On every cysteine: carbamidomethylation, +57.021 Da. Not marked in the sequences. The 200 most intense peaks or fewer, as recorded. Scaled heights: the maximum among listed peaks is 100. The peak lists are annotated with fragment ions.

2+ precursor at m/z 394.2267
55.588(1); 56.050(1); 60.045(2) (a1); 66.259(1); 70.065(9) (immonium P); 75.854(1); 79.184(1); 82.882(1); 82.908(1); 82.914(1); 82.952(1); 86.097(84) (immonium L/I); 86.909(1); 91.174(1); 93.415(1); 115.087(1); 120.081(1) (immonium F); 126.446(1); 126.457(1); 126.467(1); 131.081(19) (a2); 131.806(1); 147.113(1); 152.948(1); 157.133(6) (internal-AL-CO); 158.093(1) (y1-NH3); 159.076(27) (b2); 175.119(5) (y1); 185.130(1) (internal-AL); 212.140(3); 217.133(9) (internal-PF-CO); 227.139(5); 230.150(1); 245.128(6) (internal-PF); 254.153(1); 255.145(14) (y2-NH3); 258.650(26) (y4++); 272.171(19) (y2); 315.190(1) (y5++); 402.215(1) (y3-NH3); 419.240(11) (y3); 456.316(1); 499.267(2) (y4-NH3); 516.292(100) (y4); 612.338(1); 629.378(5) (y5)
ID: SALPFPR
Est. probability: 99%
Modified residues: none
Calculated monoisotopic mass: 786.4388 Da
Precursor mass error: +0.0 ppm
Intensity explained: 94%
Bonds covered: 5 of 6
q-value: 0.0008
Species: Sordaria macrospora
Measured neutral mass: 786.439 Da

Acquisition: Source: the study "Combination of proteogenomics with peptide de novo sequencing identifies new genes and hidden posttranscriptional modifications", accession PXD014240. The sample originates from Sordaria macrospora. Recorded for this sample: strain: R19027 (wild type); genotype: wild type; genome: PRJNA391581; material: mycelium; time: 7 days; medium: BMM liquid medium; method: trypsin digestion, pH 8. Enzymatic digestion was performed using trypsin.